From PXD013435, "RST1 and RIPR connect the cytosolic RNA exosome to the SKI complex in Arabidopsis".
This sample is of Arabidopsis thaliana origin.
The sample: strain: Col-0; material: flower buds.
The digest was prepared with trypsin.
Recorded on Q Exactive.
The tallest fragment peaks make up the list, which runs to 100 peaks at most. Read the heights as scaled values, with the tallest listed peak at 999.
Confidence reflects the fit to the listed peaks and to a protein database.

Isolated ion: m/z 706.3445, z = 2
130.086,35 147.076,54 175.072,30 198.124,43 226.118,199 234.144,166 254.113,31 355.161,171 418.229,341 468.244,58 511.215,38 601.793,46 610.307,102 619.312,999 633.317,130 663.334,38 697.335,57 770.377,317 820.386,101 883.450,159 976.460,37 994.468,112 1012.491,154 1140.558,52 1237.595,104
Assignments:
* 234.144 = y2 +SK
* 418.229 = y4 +PS
* 633.317 = y6 +SQ
* 770.377 = y7 +H
* 883.450 = y8 +I
* 1012.491 = y9 +E
* 1140.558 = y10 +Q
* 1237.595 = y11 +P
* 619.312 = y11^2+
* 175.072 = b2 +SS
* 994.468 = b9
* 130.086 = y1-NH3
* 610.307 = y11-H2O^2+
* 254.113 = b3-H2O
* 511.215 = b5-H2O
* 976.460 = b9-H2O
* 147.076 = a2
* 697.335 = p-H2O^2+
* 198.124 = internal-PQ-CO
* 226.118 = internal-PQ
* 355.161 = internal-PQE
* 468.244 = internal-PQEI
Candidate: SSPQEIHSQPSSK 0.99
Modified residues: none
Theoretical neutral mass: 1410.6739 Da
Precursor mass error: +0.4 ppm
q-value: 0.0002